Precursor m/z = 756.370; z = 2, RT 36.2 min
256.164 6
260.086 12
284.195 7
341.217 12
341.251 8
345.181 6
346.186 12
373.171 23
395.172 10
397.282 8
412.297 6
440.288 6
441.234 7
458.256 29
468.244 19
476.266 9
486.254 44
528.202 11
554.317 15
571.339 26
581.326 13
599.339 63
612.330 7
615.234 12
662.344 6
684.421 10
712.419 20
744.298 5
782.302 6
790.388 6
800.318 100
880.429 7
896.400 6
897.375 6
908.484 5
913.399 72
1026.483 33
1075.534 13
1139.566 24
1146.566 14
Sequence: SDGLLIIGQSDQHE
Certainty: confident, 99%
Mods: none; Elemental formula: C63H102N18O25; Share of listed intensity explained: 70%; Bond coverage: 7 of 13; Organism: Caulobacter vibrioides; Precursor neutral mass: 1510.725 Da; Order taken from the database: S1-G3, G8-Q9, D11-E14
Peak annotations: 800.318 [y7], 913.399 [y8], 599.339 [b6], 486.254 [b5], 1026.483 [y9], 571.339 [a6], 1139.566 [y10], 373.171 [b4], 712.419 [b7], 468.244 [b5-H2O], 581.326 [b6-H2O], 615.234 [y5], 260.086 [b3], 528.202 [y4], 397.282 [int. GLLI], 284.195 [int. GLL], 782.302 [y7-H2O]

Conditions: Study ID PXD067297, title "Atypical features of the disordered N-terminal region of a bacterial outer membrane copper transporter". Sampled organism(s): Caulobacter vibrioides NA1000. Caulobacter vibrioides strains with mutated or truncated PcoB (outer membrane copper transporter) and PcoA were compared by proteomics of periplasmic/outer membrane fractions. The study asks how the PcoB N-terminal domain affects PcoA and PcoB abundance and stability. Periplasmic/OM extraction with Zwittergent, FASP digestion with trypsin or trypsin/Glu-C, nanoElute C18 column, timsTOF Pro PASEF, Mascot search. The protein sample was treated with trypsin for digestion. The measurements were made on timsTOF Pro.